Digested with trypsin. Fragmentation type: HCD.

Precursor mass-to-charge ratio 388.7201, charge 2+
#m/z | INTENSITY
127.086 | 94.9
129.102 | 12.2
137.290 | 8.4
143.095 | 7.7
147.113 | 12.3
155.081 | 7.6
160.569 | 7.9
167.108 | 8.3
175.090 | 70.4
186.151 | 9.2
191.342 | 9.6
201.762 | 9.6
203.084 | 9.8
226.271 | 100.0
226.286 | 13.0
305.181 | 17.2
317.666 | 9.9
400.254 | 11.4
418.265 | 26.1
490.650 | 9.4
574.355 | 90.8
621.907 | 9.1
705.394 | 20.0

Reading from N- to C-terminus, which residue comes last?
That is lysine (K).

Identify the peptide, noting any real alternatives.
1) AMGVLGTK: near certain

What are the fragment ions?
y1 = 147.113; y3 = 305.181; y4 = 418.265; y6 = 574.355; y7 = 705.394; b2 = 203.084; y1-H2O = 129.102; y4-H2O = 400.254; a2 = 175.090

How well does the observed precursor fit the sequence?
Since the calculated m/z is 388.7204, the error works out to -0.7 ppm.

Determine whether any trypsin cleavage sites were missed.
The peptide contains none.